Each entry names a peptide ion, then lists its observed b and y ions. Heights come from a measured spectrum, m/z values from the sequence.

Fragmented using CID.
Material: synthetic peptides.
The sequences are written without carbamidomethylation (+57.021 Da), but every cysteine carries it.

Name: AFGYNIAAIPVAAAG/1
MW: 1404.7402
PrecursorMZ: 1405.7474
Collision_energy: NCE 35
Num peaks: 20
439.1976 1 b4
485.2718 6 y6
553.2405 1 b5
598.3559 5 y7
666.3246 5 b6
669.3930 3 y8
737.3617 5 b7
740.4301 2 y9
808.3988 13 b8
853.5142 1 y10
921.4828 100 b9
967.5571 1 y11
1018.5356 1 b10
1117.6040 12 b11
1130.6205 1 y12
1187.6418 2 y13
1188.6411 17 b12
1259.6783 28 b13
1330.7155 42 b14
1334.7103 1 y14

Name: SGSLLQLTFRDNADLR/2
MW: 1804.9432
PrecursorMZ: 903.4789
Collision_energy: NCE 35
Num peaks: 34
288.2030 24 y2
345.1768 1 b4
403.2299 1 y3
458.2609 1 b5
474.2671 1 y4
503.7569 1 y8^2+
552.3140 1 b10^2+
586.3195 1 b6
588.3100 12 y5
610.8228 1 y10^2+
666.8489 1 b12^2+
674.8521 1 y11^2+
699.4036 1 b7
702.3675 1 b13^2+
703.3369 3 y6
731.3940 1 y12^2+
759.8810 1 b14^2+
787.9361 1 y13^2+
800.4512 1 b8
816.4230 1 b15^2+
831.4521 1 y14^2+
859.4380 2 y7
947.5197 1 b9
1006.5065 1 y8
1103.6207 3 b10
1107.5542 1 y9
1218.6477 21 b11
1220.6382 1 y10
1332.6907 1 b12
1348.6968 1 y11
1403.7278 1 b13
1461.7809 1 y12
1518.7546 100 b14
1631.8387 3 b15

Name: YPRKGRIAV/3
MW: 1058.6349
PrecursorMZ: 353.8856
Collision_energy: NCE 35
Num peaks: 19
118.0863 1 y1
189.1234 1 y2
209.1159 1 b3^2+
229.6579 1 y4^2+
258.1686 1 y5^2+
261.1234 1 b2
273.1634 1 b4^2+
302.2074 1 y3
322.2161 1 y6^2+
379.7246 1 b6^2+
400.2667 5 y7^2+
417.2245 1 b3
436.2667 1 b7^2+
448.7931 100 y8^2+
471.7852 10 b8^2+
515.3300 2 y5
545.3195 1 b4
602.3409 1 b5
643.4250 1 y6

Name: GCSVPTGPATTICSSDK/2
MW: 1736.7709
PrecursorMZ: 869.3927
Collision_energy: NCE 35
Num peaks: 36
262.1397 1 y2
305.0914 2 b3
349.1718 1 y3
404.1598 5 b4
436.2038 2 y4
491.7291 1 y9^2+
501.2126 1 b5
540.2555 1 y10^2+
568.7662 1 y11^2+
596.2344 6 y5
602.2603 1 b6
619.2901 1 y12^2+
659.2817 6 b7
667.8165 81 y13^2+
709.3185 2 y6
717.3506 8 y14^2+
756.3345 1 b8
760.8667 3 y15^2+
810.3662 5 y7
827.3716 1 b9
840.8820 1 y16^2+
911.4139 4 y8
928.4193 1 b10
982.4510 1 y9
1029.4669 1 b11
1079.5038 11 y10
1136.5253 10 y11
1142.5510 3 b12
1237.5729 3 y12
1302.5817 1 b13
1334.6256 100 y13
1389.6138 1 b14
1433.6941 1 y14
1476.6458 1 b15
1520.7261 1 y15
1591.6727 1 b16

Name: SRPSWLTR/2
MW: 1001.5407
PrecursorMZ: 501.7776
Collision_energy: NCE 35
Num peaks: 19
175.1190 9 y1
244.1404 21 b2
276.1666 2 y2
288.1686 1 y4^2+
331.6847 1 y5^2+
341.1932 1 b3
364.1979 1 b6^2+
380.2110 16 y6^2+
389.2507 3 y3
414.7218 4 b7^2+
428.2252 4 b4
458.2616 5 y7^2+
575.3300 6 y4
614.3045 6 b5
662.3621 5 y5
727.3886 15 b6
759.4148 100 y6
828.4363 16 b7
915.5159 1 y7

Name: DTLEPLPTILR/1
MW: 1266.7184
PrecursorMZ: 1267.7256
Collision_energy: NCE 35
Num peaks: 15
401.2871 1 y3
459.2086 1 b4
502.3347 1 y4
556.2613 1 b5
599.3875 4 y5
669.3454 1 b6
712.4716 1 y6
766.3981 1 b7
809.5244 70 y7
867.4458 1 b8
938.5670 2 y8
980.5299 1 b9
1051.6510 4 y9
1093.6140 1 b10
1152.6987 100 y10